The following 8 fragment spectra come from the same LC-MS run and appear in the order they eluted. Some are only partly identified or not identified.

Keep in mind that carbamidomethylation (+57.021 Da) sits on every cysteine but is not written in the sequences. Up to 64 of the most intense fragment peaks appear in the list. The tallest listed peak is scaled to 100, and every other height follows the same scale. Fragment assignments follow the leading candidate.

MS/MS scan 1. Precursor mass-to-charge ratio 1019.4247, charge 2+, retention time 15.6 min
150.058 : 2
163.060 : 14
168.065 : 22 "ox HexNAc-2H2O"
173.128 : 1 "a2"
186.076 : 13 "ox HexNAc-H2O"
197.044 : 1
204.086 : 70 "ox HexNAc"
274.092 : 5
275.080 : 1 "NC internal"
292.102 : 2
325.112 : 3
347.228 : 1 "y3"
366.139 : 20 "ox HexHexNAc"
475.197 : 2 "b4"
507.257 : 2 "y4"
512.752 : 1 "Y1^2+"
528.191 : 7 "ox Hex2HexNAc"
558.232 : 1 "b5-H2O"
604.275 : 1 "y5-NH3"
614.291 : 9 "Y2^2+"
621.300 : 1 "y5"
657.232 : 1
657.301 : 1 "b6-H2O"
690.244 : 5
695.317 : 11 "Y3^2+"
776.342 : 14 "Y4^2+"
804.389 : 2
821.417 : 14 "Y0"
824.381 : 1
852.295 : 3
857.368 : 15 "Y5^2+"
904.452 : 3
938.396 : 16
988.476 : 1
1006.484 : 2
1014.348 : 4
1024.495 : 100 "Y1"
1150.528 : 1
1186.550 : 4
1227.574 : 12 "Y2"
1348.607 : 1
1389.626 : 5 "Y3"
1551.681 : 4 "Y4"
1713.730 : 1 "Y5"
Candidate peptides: {"SLNCTVK plus an N-glycan near 1216 Da; its composition is open": "highly likely"}

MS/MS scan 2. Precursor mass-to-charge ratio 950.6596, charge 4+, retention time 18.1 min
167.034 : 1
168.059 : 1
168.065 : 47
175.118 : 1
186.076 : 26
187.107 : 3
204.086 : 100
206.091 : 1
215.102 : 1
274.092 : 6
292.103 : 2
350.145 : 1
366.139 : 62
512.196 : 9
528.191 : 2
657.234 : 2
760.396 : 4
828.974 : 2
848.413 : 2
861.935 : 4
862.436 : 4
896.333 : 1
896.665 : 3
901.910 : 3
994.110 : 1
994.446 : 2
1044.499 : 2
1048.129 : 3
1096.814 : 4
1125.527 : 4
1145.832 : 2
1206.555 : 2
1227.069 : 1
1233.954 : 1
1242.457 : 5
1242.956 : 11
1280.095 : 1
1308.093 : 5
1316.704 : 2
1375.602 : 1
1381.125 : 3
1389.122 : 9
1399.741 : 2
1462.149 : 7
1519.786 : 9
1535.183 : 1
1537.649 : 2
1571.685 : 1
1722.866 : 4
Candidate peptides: no confident match

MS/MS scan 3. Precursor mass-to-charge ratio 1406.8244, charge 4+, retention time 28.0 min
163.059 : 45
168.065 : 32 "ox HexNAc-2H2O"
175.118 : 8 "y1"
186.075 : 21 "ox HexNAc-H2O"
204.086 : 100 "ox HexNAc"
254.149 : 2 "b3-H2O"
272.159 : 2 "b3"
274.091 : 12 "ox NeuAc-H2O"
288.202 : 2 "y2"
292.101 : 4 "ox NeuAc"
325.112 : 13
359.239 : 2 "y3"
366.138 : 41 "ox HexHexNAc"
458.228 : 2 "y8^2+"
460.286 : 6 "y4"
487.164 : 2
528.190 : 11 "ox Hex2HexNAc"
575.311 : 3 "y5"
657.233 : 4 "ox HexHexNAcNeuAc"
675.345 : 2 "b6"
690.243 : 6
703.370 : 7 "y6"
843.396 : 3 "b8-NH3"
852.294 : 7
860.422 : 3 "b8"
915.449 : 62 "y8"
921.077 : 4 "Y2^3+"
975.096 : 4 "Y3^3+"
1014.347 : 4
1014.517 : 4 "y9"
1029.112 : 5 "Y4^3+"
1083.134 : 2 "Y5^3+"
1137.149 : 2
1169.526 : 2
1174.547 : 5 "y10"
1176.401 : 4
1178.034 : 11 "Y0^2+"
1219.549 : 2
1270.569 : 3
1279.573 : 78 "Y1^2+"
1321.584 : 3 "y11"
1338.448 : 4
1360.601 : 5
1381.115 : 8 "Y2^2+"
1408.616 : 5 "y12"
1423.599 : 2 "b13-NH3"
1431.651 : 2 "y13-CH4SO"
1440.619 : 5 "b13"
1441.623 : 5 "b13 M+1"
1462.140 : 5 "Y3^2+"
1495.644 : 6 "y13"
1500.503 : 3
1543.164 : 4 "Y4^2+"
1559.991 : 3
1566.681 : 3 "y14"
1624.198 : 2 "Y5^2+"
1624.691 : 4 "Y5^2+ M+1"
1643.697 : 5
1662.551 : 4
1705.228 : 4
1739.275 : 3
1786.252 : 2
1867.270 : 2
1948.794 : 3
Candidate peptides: {"GLTFQQNASSM(ox)CVPDQDTAIR plus an N-glycan near 3268 Da; its composition is open, taking the precursor as the M+1 isotope peak": "highly likely"}

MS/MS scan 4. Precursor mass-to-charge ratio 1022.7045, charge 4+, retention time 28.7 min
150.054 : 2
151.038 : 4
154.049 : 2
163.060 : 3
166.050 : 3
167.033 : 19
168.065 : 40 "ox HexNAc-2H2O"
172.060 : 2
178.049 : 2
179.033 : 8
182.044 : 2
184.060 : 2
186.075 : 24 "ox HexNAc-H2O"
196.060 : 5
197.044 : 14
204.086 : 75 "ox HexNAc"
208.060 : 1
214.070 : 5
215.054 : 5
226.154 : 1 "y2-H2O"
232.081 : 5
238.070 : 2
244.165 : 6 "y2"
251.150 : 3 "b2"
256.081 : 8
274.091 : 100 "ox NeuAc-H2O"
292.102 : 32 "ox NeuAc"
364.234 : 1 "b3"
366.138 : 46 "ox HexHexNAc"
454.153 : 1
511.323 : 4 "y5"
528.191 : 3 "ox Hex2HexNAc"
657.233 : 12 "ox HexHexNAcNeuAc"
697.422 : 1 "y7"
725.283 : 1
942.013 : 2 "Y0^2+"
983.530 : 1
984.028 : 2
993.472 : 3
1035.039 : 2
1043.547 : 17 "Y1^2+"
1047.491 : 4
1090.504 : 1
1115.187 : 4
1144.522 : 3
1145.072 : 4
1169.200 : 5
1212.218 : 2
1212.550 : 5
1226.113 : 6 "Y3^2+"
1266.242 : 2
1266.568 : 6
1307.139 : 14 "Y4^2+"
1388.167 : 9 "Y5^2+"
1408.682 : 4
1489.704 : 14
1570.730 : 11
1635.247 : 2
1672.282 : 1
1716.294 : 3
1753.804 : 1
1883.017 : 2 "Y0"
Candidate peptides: {"LHINHNN(HexNAc4Hex5NeuAc2)LTESVGPLPK": "highly likely"}

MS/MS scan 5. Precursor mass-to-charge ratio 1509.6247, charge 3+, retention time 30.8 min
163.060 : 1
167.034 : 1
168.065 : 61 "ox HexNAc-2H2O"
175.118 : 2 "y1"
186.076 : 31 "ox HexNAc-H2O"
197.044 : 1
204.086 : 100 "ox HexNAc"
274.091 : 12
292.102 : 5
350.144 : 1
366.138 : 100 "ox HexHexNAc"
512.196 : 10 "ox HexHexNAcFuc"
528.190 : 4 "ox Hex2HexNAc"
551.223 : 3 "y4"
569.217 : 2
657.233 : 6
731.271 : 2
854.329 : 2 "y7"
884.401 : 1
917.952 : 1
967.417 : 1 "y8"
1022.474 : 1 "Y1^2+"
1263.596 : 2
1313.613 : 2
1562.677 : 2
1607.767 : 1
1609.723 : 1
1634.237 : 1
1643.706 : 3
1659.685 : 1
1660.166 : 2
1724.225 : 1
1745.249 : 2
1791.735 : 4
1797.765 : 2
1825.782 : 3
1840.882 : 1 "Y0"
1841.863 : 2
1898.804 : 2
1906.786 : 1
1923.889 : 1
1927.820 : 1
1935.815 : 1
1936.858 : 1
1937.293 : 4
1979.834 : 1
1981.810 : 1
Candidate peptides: {"YLPVNSSLLTSDCSER with an N-glycan of about 2686 Da, composition not settled": "highly likely"}

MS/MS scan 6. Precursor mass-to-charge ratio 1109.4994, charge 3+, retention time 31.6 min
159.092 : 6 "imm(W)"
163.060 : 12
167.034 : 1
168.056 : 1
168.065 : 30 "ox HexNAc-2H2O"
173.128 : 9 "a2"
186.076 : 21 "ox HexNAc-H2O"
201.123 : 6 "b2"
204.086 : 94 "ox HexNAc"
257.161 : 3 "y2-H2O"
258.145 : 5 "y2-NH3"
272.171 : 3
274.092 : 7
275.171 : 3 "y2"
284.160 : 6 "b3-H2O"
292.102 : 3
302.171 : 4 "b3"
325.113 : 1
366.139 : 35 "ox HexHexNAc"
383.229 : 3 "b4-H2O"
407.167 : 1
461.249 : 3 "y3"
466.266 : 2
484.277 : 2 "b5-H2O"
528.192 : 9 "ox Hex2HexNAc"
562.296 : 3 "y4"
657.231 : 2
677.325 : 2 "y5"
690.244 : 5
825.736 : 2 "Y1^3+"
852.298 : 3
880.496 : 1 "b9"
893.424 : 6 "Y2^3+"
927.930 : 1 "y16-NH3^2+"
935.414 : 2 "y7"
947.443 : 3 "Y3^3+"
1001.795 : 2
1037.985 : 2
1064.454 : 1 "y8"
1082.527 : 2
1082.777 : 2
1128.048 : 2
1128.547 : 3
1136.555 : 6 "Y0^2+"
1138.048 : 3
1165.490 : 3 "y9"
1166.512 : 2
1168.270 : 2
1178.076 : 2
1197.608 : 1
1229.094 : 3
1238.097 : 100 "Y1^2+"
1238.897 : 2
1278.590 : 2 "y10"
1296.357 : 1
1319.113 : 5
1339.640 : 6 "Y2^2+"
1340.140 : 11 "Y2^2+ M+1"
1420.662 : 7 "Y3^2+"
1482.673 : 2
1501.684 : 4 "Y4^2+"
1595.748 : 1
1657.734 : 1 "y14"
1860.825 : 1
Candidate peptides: {"SITVTLGAHNITEEEDTWQK with an N-glycan of about 1054 Da, composition not settled": "highly likely"}

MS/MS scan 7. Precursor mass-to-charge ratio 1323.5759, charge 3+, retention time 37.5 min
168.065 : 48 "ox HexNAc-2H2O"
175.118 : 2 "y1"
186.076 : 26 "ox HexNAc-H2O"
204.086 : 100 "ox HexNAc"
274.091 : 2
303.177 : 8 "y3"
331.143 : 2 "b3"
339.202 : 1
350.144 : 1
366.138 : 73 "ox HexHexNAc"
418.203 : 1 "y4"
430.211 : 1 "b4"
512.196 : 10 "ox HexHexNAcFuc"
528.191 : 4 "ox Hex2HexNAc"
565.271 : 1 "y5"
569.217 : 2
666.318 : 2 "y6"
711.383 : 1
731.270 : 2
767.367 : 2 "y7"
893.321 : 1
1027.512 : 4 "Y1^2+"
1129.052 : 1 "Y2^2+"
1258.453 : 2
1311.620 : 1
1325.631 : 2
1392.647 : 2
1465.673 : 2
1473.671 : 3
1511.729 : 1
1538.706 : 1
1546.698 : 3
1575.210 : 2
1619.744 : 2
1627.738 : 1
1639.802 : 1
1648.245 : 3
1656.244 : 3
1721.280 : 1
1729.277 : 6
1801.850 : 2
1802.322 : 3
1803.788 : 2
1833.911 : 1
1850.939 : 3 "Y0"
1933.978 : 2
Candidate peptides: {"GLCVLSVGANLTTFDGAR, glycosylated (about 2118 Da of glycan, composition uncertain)": "highly likely"}

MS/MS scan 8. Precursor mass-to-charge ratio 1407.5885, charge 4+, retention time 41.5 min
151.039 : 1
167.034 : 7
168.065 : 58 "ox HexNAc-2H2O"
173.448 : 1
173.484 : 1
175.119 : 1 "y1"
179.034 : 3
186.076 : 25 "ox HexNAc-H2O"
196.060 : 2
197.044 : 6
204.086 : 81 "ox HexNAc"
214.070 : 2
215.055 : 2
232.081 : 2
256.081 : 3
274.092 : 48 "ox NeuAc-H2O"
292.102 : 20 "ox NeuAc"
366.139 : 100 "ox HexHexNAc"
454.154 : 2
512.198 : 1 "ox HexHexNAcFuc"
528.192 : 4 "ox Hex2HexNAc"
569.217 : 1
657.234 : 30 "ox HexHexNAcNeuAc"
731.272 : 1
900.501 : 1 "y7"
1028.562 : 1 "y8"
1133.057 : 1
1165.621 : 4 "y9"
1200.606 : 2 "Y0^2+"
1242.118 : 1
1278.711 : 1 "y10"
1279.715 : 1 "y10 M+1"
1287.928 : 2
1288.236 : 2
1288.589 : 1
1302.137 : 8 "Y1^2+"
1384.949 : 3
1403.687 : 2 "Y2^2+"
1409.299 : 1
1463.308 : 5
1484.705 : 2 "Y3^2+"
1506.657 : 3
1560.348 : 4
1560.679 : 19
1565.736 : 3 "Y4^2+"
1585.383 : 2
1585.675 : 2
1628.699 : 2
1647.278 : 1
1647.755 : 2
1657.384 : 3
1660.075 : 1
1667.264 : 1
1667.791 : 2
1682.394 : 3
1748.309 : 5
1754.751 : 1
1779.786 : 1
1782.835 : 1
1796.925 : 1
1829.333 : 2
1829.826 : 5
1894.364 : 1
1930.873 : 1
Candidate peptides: {"FNLTETSEAEIHQSFQHLLR with an N-glycan of about 3227 Da, composition not settled": "highly likely"}

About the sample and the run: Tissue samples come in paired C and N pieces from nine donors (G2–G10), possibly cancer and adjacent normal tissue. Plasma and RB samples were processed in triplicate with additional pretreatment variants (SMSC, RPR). enzyme=trypsin. Fragmentation by HCD.